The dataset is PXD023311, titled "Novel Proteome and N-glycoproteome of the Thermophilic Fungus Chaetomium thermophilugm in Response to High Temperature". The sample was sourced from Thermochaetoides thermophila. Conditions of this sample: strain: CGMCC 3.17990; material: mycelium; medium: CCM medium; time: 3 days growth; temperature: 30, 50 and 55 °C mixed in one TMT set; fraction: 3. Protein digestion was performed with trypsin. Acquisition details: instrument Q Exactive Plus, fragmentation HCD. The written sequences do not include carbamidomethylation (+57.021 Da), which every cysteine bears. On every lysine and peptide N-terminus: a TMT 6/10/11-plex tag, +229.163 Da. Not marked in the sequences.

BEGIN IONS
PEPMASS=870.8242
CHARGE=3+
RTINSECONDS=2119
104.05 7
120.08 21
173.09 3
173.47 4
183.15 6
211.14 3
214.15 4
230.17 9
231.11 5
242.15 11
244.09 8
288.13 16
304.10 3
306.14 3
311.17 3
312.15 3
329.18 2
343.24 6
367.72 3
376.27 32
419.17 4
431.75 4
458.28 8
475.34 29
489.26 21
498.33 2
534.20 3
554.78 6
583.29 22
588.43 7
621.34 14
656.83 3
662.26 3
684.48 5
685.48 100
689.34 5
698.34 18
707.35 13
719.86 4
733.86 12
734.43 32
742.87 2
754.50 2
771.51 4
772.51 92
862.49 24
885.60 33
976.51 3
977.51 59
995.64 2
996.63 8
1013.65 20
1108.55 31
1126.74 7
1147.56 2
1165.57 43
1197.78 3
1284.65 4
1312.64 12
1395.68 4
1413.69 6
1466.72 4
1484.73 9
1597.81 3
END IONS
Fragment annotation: 376.27 [y1 +K] | 475.34 [y2 +V] | 588.43 [y3 +I] | 685.48 [y4 +P] | 343.24 [y4 2+] | 772.51 [y5 +S] | 885.60 [y6 +I] | 1013.65 [y7 +Q] | 1126.74 [y8 +I] | 1197.78 [y9 +A] | 458.28 [b2 +LD] | 621.34 [b3 +Y] | 734.43 [b4 +I] | 862.49 [b5 +Q] | 977.51 [b6 +D] | 1108.55 [b7 +M] | 1165.57 [b8 +G] | 1312.64 [b9 +F] | 1413.69 [b10 +T] | 1484.73 [b11 +A] | 1597.81 [b12 +I] | 754.50 [y5-H2O] | 995.64 [y7-H2O] | 996.63 [y7-NH3] | 498.33 [y7-H2O 2+] | 1147.56 [b8-H2O] | 1395.68 [b10-H2O] | 1466.72 [b11-H2O] | 1284.65 [a9] | 173.09 [TA internal] | 183.15 [PI-CO internal] | 211.14 [PI internal] | 214.15 [IQ-CO internal] | 242.15 [IQ internal] | 244.09 [QD internal] | 288.13 [GFT-H2O internal] | 304.10 [DMG internal] | 306.14 [GFT internal] | 311.17 [QIS-H2O internal] | 329.18 [QIS internal] | 104.05 [M immonium] | 120.08 [F immonium] | 230.17 [intact tag]
Best candidate: LDYIQDMGFTAIQISPIVK
Assignment confidence: confident, 99%
Molecular formula: C115[13C]8H198N24[15N]2O33S
Error: -1.4 ppm
Bonds covered: 17 of 18
Taxon: Chaetomium thermophilum
Precursor neutral mass: 2609.451 Da
Residues whose order the peaks leave open: L1-D2